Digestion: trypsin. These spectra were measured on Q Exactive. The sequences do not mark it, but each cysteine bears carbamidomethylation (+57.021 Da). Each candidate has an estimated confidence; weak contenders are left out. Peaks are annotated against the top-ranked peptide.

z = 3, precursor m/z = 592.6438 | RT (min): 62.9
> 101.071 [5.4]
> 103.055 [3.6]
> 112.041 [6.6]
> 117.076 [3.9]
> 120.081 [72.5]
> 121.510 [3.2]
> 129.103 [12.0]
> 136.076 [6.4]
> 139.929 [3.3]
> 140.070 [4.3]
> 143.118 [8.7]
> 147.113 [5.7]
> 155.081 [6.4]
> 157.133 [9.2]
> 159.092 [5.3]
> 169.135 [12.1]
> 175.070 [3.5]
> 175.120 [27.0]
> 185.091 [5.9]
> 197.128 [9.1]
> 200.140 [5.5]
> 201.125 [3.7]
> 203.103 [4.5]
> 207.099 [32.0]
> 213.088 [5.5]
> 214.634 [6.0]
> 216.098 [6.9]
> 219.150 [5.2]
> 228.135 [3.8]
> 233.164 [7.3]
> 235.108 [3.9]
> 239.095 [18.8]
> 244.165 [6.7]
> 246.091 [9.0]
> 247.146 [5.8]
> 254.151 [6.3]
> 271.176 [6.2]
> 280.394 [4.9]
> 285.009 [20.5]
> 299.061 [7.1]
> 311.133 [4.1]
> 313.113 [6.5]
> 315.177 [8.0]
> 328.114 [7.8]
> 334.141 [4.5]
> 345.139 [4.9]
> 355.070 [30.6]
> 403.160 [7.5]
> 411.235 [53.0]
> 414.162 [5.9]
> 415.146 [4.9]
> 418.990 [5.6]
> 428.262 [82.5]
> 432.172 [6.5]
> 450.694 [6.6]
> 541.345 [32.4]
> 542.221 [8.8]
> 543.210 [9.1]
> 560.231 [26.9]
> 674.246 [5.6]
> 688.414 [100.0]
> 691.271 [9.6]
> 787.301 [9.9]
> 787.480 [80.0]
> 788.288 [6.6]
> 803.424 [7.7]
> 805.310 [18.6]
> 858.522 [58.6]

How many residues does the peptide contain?
The peptide has 16 residues.

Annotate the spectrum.
175.120 -> y1 +R | 428.262 -> y4 +PGV | 214.634 -> y4^2+ | 541.345 -> y5 +L | 271.176 -> y5^2+ | 688.414 -> y6 +F | 787.480 -> y7 +V | 858.522 -> y8 +A | 345.139 -> b3 +QTD | 432.172 -> b4 +S | 560.231 -> b5 +Q | 691.271 -> b6 +M | 805.310 -> b7 +N | 411.235 -> y4-NH3 | 213.088 -> b2-NH3 | 328.114 -> b3-NH3 | 414.162 -> b4-H2O | 415.146 -> b4-NH3 | 542.221 -> b5-H2O | 543.210 -> b5-NH3 | 674.246 -> b6-NH3 | 787.301 -> b7-H2O | 788.288 -> b7-NH3 | 101.071 -> a1 | 155.081 -> internal PG | 200.140 -> internal NI-CO | 216.098 -> internal SQ | 219.150 -> internal VF-CO | 228.135 -> internal NI | 246.091 -> internal MN | 247.146 -> internal VF | 254.151 -> internal PGV | 120.081 -> F immonium

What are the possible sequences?
QTDSQMNIAVFLPGVR
Reliability: confident, 99%